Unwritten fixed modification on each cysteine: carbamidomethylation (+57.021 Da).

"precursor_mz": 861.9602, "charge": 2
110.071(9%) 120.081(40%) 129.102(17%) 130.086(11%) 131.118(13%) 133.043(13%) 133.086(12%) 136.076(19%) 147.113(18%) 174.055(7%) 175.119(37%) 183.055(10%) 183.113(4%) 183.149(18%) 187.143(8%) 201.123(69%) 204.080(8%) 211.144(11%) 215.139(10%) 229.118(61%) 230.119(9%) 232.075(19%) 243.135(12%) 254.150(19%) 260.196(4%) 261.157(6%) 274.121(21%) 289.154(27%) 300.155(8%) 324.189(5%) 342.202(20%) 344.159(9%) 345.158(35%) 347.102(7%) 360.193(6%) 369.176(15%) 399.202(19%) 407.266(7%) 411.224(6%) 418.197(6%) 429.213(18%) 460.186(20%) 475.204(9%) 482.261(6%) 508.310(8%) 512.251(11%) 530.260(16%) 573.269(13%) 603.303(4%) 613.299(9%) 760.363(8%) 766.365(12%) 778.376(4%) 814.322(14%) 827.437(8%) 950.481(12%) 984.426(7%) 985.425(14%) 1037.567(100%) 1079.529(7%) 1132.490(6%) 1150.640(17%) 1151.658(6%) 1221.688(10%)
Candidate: DILCALPIW(diox)TTFLK - 0.85
PTMs: dioxidation on W9 | Calculated mass: 1721.9062 Da | Mass error: -0.2 ppm | Cleavages seen: 10 of 13 | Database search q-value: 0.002 | Observed mass: 1721.906 Da | Order not fixed by the main ion series: D1-I2, P7-I8, W9-T10
Assigned peaks: Imm-F 120.081, y1-H2O 129.102, y1-NH3 130.086, Imm-C(cam) 133.043, y1 147.113, a2 201.123, b2 229.118, y2 260.196, b3-H2O 324.189, b3 342.202, LCA internal 345.158, y3 407.266, PIW(diox) internal 429.213, y4 508.310, PIW(diox)T internal 530.260, b5 573.269, PIW(diox)TTF internal 778.376, y6 827.437, y8 1037.567, y9 1150.640, y10 1221.688

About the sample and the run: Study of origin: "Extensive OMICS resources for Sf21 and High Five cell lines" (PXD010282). The study's record names Spodoptera frugiperda and Trichoplusia ni. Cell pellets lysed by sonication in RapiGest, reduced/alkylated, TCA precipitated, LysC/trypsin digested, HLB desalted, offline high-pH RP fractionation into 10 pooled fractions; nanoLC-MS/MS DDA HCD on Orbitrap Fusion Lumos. Conditions of this sample: strain: Sf21; material: cells; extract: tryptic peptides, high pH reversed-phase prefractionated; method: MaxQuant Andromeda peak list, HCD FTMS. Enzymatic digestion was performed using trypsin. Where isotope peaks gave a fragment's charge, it was converted to its singly charged m/z.